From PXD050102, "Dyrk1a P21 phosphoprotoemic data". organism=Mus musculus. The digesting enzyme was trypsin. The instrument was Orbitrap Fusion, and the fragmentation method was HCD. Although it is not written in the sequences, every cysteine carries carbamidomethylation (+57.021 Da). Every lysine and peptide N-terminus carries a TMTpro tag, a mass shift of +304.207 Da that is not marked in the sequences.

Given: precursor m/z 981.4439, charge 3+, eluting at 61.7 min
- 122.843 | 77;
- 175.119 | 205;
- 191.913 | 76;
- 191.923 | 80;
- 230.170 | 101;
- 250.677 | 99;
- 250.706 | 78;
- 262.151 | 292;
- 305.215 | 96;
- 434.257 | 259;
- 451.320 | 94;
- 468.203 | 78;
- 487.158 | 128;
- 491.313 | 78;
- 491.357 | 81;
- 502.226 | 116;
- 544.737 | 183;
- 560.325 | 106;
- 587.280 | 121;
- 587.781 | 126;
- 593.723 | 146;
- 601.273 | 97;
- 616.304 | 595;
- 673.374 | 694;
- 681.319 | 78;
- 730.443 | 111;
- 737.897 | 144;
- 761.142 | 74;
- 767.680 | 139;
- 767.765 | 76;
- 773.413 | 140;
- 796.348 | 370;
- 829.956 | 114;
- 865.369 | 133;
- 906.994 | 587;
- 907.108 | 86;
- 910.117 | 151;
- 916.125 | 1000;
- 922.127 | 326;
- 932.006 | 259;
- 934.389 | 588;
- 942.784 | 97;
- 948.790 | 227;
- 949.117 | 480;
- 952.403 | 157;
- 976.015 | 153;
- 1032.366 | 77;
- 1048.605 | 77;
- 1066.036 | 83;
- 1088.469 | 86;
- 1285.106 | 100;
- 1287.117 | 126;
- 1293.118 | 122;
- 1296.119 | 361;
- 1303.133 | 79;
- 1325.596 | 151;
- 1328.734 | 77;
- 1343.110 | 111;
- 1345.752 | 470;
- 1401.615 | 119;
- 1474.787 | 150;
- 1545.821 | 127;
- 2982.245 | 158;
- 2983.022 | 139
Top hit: ESCDS(ph)S(ph)PGLAEPEAKPQESR
P(correct): 0.99
Modifications: phosphorylation on S5 and phosphorylation on S6
Molecular formula: C103[13C]14H192N28[15N]4O49P2S
Precursor mass error: +1.2 ppm
Share of listed intensity explained: 47%
Backbone bonds with an ion: 13 of 19
Protein: Transforming acidic coiled-coil-containing protein 1 (Tacc1, Q6Y685)
Protein positions: 77-96
Protein's organism: Mus musculus
Neutral mass: 2941.310 Da
Order not fixed by the main ion series: S2-C3, P7-G8, P12-E13, P16-E18
Annotation: 673.374 is y9++ | 616.304 is y5+ | 906.994 is y14++ | 949.117 is parent-H3PO4+++ isotope | 1345.752 is y9+ | 796.348 is b4+ | 262.151 is y2+ | 434.257 is b1+ | 948.790 is parent-H3PO4+++ | 175.119 is y1+ | 1474.787 is y10+ | 737.897 is y10++ | 773.413 is y11++ | 865.369 is b5-H3PO4+ | 1545.821 is y11+ | 502.226 is y4-NH3+ | 829.956 is y12++ | 730.443 is internal PEAK | 560.325 is y7++ | 305.215 is tag ion | 681.319 is b3+ | 1032.366 is b6-H3PO4+ | 1048.605 is y6+